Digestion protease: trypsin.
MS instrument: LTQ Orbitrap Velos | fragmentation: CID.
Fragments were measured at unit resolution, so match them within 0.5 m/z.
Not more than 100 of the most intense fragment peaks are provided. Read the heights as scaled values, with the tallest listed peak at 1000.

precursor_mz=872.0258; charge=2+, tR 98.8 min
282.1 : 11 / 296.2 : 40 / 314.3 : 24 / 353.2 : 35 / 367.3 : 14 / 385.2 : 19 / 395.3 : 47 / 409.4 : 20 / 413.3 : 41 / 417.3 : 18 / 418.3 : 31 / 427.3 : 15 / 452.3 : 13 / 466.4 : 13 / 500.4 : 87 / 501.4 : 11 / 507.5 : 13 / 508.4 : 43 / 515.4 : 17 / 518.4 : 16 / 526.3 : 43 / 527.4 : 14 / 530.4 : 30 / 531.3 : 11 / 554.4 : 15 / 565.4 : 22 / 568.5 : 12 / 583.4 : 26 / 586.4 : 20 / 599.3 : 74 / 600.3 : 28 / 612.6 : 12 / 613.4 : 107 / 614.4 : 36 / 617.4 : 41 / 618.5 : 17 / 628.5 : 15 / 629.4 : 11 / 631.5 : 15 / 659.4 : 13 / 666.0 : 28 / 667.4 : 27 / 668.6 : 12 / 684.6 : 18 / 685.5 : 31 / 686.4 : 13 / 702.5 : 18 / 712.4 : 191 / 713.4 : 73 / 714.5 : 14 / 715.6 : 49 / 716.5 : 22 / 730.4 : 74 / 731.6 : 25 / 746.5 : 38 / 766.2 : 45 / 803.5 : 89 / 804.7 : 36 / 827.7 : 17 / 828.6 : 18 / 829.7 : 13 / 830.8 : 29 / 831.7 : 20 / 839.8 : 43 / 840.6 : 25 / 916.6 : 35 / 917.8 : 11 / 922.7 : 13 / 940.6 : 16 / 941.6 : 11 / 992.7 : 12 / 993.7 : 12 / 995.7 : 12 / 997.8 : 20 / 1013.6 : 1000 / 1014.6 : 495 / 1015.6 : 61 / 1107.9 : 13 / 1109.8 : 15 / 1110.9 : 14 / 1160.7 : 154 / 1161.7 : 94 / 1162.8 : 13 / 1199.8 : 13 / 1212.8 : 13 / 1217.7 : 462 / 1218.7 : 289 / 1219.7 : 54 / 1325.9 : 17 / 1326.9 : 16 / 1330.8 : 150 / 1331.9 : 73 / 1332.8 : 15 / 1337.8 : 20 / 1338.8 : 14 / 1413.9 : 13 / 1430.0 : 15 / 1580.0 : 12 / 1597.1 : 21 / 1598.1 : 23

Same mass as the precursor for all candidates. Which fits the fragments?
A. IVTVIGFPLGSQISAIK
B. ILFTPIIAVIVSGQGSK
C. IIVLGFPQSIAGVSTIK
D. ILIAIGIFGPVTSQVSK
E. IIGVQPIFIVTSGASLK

The answer is A, IVTVIGFPLGSQISAIK. Matched b and y fragment ions: 26 for A, 3 for B, 1 for C, 6 for D and 6 for E.

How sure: 0.99
Matched peaks:
mz,ion
296.2,b3-18
395.3,b4-18
413.3,b4
418.3,y4
508.4,b5-18
526.3,b5
527.4,b5 M+1
565.4,b6-18
583.4,b6
666.0,y13(2+)
712.4,b7-18
715.6,y14(2+)
730.4,b7
731.6,b7 M+1
746.5,y7
803.5,y8
804.7,y8 M+1
916.6,y9
917.8,y9 M+1
1013.6,y10
1014.6,y10 M+1
1160.7,y11
1161.7,y11 M+1
1217.7,y12
1218.7,y12 M+1
1330.8,y13
1331.9,y13 M+1
1597.1,b16
1598.1,b16 M+1